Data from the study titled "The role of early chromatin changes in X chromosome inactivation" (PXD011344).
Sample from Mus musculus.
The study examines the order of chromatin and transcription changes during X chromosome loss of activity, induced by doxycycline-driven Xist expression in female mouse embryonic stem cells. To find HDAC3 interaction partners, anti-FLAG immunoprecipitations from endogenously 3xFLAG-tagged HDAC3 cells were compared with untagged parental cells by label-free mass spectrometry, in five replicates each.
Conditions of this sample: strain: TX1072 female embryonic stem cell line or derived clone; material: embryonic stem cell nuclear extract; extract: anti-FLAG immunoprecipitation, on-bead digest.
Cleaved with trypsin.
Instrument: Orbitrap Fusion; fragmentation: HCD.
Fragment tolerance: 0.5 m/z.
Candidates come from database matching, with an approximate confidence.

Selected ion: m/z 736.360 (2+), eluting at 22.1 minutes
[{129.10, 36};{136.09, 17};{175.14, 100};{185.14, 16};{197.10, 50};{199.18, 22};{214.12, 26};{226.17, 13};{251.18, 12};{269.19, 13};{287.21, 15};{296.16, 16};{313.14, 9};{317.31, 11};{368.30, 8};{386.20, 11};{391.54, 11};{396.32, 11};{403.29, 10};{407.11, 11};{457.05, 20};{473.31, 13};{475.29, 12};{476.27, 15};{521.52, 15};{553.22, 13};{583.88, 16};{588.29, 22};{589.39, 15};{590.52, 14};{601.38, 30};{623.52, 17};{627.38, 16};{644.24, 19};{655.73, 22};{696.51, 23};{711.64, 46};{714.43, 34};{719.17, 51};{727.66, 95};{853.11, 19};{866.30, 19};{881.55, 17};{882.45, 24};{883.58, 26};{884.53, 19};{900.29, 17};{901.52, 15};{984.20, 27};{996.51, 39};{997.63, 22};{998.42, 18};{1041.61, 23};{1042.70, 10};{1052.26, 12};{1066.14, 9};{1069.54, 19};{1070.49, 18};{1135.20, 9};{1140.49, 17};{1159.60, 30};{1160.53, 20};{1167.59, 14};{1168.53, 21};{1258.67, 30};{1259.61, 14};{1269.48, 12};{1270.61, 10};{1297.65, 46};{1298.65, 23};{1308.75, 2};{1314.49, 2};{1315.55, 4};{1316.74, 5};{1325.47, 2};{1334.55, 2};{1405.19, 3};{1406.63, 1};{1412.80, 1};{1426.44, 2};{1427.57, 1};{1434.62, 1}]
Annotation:
| m/z | ion |
|---|---|
| 136.09 | imm Y |
| 175.14 | y1 |
| 197.10 | b2-NH3 |
| 214.12 | b2 |
| 287.21 | y2-NH3 |
| 296.16 | b3-NH3 |
| 313.14 | b3 |
| 386.20 | y3-NH3 |
| 403.29 | y3 |
| 476.27 | b4 |
| 588.29 | y5 |
| 727.66 | prec-H2O++ |
| 882.45 | y7 |
| 996.51 | y8 |
| 997.63 | y8 13C |
| 1069.54 | b9 |
| 1159.60 | y9 |
| 1160.53 | y9 13C |
| 1168.53 | b10 |
| 1258.67 | y10 |
| 1259.61 | y10 13C |
| 1297.65 | b11 |
| 1298.65 | b11 13C |
Match: GRVYNYMNAVER
Assignment confidence: 0.99
Competing matches: nothing close
Mods: none; Calculated monoisotopic mass: 1470.7038 Da; From protein: Cytospin-A (Specc1l, Q2KN98); Protein positions: 806-817; Species: Mus musculus; Order not shown by the fragments: G1-R2, Y6-M7, N8-A9